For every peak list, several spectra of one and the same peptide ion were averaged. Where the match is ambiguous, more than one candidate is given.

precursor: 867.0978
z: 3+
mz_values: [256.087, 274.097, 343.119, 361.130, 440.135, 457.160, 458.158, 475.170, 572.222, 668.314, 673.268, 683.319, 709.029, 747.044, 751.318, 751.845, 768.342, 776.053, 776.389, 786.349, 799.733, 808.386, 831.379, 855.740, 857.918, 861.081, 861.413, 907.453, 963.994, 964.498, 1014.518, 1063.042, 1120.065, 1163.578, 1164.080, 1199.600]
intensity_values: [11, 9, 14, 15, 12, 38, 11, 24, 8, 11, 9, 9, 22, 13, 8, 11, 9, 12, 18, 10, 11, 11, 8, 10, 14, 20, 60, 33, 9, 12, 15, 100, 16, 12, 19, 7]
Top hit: DSASNPTIVVLHGGPHSVYPSSYSK (prob. 99%)
Chemical formula: C115H175N31O38
Theoretical neutral mass: 2598.2714 Da
Explained intensity: 89%
What each peak is: 256.087 [b3-H2O], 274.097 [b3], 343.119 [b4-H2O], 361.130 [b4], 457.160 [b5-H2O], 458.158 [b5-H2O isotope], 475.170 [b5], 572.222 [b6], 668.314 [y6], 673.268 [b7], 683.319 [y13^2+], 751.845 [y14^2+], 768.342 [b8-H2O], 776.053 [y22^3+], 776.389 [y22^3+ isotope], 786.349 [b8], 799.733 [y23^3+], 808.386 [y15^2+], 831.379 [y7], 857.918 [y16^2+], 861.081 [parent-H2O^3+], 861.413 [parent-NH3^3+], 907.453 [y17^2+], 963.994 [y18^2+], 964.498 [y18^2+ isotope], 1014.518 [y19^2+], 1063.042 [y20^2+], 1120.065 [y21^2+], 1163.578 [y22^2+], 1164.080 [y22^2+ isotope]

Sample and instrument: The sample was taken from Zea mays. Fragmentation method: CID.